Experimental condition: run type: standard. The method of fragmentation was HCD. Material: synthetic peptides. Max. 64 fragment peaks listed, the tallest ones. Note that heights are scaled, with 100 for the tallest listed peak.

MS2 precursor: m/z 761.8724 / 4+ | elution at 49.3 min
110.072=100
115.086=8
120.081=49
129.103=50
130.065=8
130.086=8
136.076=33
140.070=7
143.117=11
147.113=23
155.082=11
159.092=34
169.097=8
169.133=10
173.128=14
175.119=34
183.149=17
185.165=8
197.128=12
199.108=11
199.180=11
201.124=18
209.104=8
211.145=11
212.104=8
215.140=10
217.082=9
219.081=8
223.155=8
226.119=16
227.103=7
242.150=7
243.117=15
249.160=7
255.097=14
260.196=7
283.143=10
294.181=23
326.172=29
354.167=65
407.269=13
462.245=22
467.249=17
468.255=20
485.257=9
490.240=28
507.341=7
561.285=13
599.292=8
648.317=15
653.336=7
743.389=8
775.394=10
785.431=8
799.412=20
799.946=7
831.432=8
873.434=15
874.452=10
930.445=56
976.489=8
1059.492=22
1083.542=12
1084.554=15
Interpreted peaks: y1 +R (175.12); y3 +FY (485.26); y4 +Y (648.32); y6 +PQ (873.43); y7 +G (930.45); y8 +E (1059.49); y17++ (1083.54); b14++ (775.39); b4-NH3 (490.24); b5-NH3 (561.29); internal GPQ (283.14); immonium H (110.07); immonium F (120.08); immonium Y (136.08); immonium W (159.09)
Interpretation: QQIHAMAVSEAVRQLWHEGPQYFYR
Posterior probability: 90%
Modified residues: none | Calculated mass: 3043.4875 Da | Precursor error: -8.9 ppm | Matched intensity: 40% | Cleavages seen: 8 of 24 | Neutral mass: 3043.460 Da